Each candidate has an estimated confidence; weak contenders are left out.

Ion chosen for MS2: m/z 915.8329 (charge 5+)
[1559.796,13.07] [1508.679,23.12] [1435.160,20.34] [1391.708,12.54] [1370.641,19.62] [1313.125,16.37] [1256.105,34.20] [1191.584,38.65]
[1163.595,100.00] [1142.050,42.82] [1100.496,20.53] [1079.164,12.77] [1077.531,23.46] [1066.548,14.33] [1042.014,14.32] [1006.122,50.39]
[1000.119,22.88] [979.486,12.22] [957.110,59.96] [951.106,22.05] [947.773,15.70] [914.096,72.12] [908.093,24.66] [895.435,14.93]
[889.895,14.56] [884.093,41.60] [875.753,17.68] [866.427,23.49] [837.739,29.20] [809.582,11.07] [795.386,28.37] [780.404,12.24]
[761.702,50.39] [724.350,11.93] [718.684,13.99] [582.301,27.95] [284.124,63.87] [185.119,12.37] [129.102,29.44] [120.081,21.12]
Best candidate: LKEC(cam)C(cam)EKPLLEKSH(cam)C(cam)IAEVENDEM(ox)PADLPSLAADFVESK
Chance of being right: 0.10
Not ruled out: LKEC(cam)C(cam)EKPLLEK(cam)SHC(cam)IAEVENDEM(ox)PADLPSLAADFVESK (0.10); LK(cam)EC(cam)C(cam)EKPLLEKSHC(cam)IAEVENDEM(ox)PADLPSLAADFVESK (0.05); LKEC(cam)C(cam)EK(cam)PLLEKSHC(cam)IAEVENDEM(ox)PADLPSLAADFVESK (0.05)
The fragments leave the site open.
Fragment assignments (top candidate):
[1559.796,13.07][y15] [1508.679,23.12][b24(2+)] [1435.160,20.34][b23(2+)] [1391.708,12.54][y13] [1370.641,19.62][b22(2+)] [1313.125,16.37][b21(2+)] [1256.105,34.20][b20(2+)] [1191.584,38.65][b19(2+)]
[1163.595,100.00][y11] [1142.050,42.82][b18(2+)] [1100.496,20.53][b27(3+)] [1079.164,12.77][unknown] [1077.531,23.46][b17(2+)] [1066.548,14.33][y10] [1042.014,14.32][b16(2+)] [1006.122,50.39][b24(3+)]
[1000.119,22.88][unknown] [979.486,12.22][unknown] [957.110,59.96][b23(3+)] [951.106,22.05][unknown] [947.773,15.70][unknown] [914.096,72.12][b22(3+)] [908.093,24.66][unknown] [895.435,14.93][unknown]
[889.895,14.56][unknown] [884.093,41.60][unknown] [875.753,17.68][b21(3+)] [866.427,23.49][y8] [837.739,29.20][b20(3+)] [809.582,11.07][unknown] [795.386,28.37][y7] [780.404,12.24][y15(2+)]
[761.702,50.39][b18(3+)] [724.350,11.93][y6] [718.684,13.99][b17(3+)] [582.301,27.95][y11(2+)] [284.124,63.87][int(PAD)] [185.119,12.37][unknown] [129.102,29.44][y1-H2O] [120.081,21.12][imm. F]

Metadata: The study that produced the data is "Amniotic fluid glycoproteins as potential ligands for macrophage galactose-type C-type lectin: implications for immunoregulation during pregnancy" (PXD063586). This sample is of Homo sapiens origin. Sample details: material: amniotic fluid. Peptides were produced with trypsin as the protease. Spectra were acquired on Orbitrap Exploris 480.